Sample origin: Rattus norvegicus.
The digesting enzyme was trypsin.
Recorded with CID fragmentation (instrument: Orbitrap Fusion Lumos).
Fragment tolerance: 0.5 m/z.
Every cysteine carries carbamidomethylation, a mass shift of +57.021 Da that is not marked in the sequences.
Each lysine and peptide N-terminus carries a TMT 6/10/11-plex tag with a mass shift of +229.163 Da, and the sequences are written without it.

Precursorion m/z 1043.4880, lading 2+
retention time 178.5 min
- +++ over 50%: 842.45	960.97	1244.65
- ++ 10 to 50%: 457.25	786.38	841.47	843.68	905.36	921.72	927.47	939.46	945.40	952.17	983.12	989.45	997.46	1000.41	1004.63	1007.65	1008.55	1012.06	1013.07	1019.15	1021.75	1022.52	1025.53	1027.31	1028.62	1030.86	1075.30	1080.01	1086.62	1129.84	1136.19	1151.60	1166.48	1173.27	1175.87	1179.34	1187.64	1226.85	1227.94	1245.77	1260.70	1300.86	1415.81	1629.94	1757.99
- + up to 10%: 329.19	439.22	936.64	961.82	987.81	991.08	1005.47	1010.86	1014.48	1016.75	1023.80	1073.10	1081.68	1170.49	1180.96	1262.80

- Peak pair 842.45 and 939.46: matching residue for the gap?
  The gap comes to 97.01. The residue that fits is proline (P), residue mass 97.05.

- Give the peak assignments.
  329.19 = y(2), 457.25 = y(3), 786.38 = y(6), 1000.41 = y(8), 1244.65 = y(10), 842.45 = b(6), 939.46 = b(7), 1086.62 = b(8), 1187.64 = b(9), 1300.86 = b(10), 1415.81 = b(11), 1629.94 = b(13), 1757.99 = b(14), 439.22 = y(3)-H2O, 921.72 = b(7)-H2O, 1245.77 = y(10) isotope

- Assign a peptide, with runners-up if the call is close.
  QAGNNQPFTLDDVQYM[Oxidation] (confidence 99%)

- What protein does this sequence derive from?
  Hydroxymethylglutaryl-CoA synthase, mitochondrial (Hmgcs2, P22791), residues 283 to 298.

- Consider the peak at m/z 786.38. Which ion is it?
  m/z 786.38 is identified as y(6), representing the last 6 residues (DDVQYM), charge 1+.

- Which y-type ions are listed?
  y2, y3, y6, y8 and y10.